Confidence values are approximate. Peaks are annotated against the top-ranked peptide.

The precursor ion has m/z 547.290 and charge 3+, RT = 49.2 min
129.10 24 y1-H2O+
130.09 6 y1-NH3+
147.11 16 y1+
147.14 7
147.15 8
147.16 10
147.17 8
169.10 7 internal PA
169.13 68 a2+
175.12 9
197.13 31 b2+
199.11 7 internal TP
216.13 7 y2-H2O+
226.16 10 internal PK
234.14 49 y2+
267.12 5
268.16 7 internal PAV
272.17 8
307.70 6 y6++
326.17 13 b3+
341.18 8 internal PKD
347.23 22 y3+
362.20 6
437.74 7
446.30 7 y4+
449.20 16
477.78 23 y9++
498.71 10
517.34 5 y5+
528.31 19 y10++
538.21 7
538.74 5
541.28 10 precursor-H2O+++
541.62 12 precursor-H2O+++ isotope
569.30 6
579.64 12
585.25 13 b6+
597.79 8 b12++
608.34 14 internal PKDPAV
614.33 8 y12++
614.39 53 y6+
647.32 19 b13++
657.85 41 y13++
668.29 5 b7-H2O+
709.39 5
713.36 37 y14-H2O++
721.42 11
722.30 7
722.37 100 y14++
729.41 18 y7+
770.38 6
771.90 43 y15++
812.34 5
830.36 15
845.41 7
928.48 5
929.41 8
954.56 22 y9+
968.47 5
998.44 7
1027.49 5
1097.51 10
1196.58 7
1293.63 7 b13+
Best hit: PVESGDTPKDPAVISK
Estimated confidence: 99%
Other possibilities: none
Formula: C71H118N18O26
Theoretical neutral mass: 1638.8465 Da
Backbone bonds with an ion: 13 of 15
From protein: DNA (cytosine-5)-methyltransferase 3A (DNMT3A, Q9Y6K1)

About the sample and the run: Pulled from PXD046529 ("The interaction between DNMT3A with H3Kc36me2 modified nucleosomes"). Sample species: Homo sapiens. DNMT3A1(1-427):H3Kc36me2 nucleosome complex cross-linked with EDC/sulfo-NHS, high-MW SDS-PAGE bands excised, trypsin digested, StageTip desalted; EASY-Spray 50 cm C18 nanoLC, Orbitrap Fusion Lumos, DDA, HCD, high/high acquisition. For digestion, trypsin was used. Instrument: Orbitrap Fusion Lumos.